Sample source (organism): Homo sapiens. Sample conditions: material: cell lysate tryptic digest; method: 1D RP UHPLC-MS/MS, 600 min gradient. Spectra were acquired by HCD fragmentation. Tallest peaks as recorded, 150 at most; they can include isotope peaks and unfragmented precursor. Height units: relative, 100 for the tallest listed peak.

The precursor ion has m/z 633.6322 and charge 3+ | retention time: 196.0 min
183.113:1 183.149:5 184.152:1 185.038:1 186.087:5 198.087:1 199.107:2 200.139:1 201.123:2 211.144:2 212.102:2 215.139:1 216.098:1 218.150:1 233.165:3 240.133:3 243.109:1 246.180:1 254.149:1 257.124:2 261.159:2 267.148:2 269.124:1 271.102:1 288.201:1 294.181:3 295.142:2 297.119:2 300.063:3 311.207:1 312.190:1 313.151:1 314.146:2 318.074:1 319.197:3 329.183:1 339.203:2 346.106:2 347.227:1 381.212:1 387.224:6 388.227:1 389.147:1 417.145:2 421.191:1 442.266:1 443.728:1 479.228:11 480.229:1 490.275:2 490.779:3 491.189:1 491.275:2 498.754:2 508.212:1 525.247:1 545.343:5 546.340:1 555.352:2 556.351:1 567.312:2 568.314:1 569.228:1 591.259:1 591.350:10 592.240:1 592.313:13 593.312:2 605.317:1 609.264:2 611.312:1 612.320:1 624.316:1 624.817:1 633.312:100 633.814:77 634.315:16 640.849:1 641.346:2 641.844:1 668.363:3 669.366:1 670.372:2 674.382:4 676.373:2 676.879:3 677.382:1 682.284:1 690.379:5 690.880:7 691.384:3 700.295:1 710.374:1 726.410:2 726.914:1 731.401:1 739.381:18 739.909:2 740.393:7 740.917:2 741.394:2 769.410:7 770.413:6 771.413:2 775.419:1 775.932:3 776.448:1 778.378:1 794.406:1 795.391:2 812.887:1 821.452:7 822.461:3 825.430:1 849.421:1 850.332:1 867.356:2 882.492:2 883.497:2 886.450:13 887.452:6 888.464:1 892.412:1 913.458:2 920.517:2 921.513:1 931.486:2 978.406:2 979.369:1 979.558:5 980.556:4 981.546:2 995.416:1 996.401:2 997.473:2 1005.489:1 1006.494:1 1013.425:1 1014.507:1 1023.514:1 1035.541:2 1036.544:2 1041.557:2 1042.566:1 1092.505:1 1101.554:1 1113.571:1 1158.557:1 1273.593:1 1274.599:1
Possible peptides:
  ANAGPNTN[Deamidated]GSQFFIC[Carbamidomethyl]TAK, 0.95
PTMs: deamidation on N8 and carbamidomethylation on C15 | Chemical formula: C81H123N23O28S | Mass error: +6.3 ppm | Explained intensity: 20% | Observed mass: 1897.875 Da
Labelled peaks:
| m/z | ion |
|---|---|
| 186.09 | b2 |
| 200.14 | y2-H2O |
| 201.12 | y2-NH3 |
| 218.15 | y2 |
| 243.11 | int(NAG) |
| 257.12 | b3 |
| 269.12 | int(GPN) |
| 295.14 | int(PNT-H2O) |
| 297.12 | b4-NH3 |
| 313.15 | int(PNT) |
| 314.15 | b4 |
| 319.20 | y3 |
| 421.19 | int(FIC[Carbamidomethyl]) |
| 443.73 | y7(2+) |
| 479.23 | y4 |
| 480.23 | y4 M+1 |
| 498.75 | y8-H2O(2+) |
| 508.21 | b6-NH3 |
| 525.25 | b6 |
| 592.31 | y5 |
| 593.31 | y5 M+1 |
| 609.26 | b7-NH3 |
| 739.38 | y6 |
| 867.36 | b10-H2O |
| 886.45 | y7 |
| 887.45 | y7 M+1 |
| 995.42 | b11-H2O |
| 996.40 | b11-NH3 |
| 997.47 | y8-NH3 |
| 1013.43 | b11 |
| 1014.51 | y8 |
| 1158.56 | y10 |
| 1273.59 | y11 |
| 1274.60 | y11 M+1 |